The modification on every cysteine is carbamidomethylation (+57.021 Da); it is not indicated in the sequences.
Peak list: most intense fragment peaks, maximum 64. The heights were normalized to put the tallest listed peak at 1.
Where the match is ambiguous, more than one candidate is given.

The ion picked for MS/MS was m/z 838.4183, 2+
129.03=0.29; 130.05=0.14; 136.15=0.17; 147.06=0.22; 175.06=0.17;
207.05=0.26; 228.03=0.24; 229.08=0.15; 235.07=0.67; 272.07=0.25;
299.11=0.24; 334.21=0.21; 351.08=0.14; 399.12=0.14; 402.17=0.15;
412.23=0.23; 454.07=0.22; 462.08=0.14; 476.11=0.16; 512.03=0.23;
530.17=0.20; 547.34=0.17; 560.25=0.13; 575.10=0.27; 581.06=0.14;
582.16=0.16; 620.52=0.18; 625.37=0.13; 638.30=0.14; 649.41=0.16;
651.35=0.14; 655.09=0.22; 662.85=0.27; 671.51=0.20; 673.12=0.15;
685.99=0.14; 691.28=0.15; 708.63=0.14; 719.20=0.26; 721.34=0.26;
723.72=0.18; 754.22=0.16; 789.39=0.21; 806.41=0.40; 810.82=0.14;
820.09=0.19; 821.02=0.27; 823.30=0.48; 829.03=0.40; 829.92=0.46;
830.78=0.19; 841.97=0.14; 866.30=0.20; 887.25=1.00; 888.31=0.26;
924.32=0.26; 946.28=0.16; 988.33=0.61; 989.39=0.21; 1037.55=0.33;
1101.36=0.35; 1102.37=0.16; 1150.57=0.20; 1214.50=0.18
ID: YAVQLLTPAHQM[+15.9949]CK - 0.99
Calculated monoisotopic mass: 1674.8222 Da; Bond coverage: 10 of 13; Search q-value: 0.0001; Protein match: RuvB-like helicase 1 (pont, Q9VH07); Taxon: Drosophila melanogaster; Neutral mass: 1674.822 Da
Peak annotations: 129.03 (y(1)-H2O), 147.06 (y(1)), 207.05 (a(2)), 235.07 (b(2)), 334.21 (b(3)), 454.07 (y(3)), 462.08 (b(4)), 575.10 (b(5)), 582.16 (y(4)), 719.20 (y(5)), 721.34 (y(12)(2+)), 789.39 (b(7)), 829.03 (p-H2O(2+)), 887.25 (y(7)), 888.31 (y(7) iso1), 988.33 (y(8)), 989.39 (y(8) iso1), 1101.36 (y(9)), 1102.37 (y(9) iso1), 1214.50 (y(10))

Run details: The study's record names Drosophila melanogaster and Homo sapiens. Digestion: trypsin. Instrument: Orbitrap Fusion. Expect fragment mass errors of up to 0.5 m/z.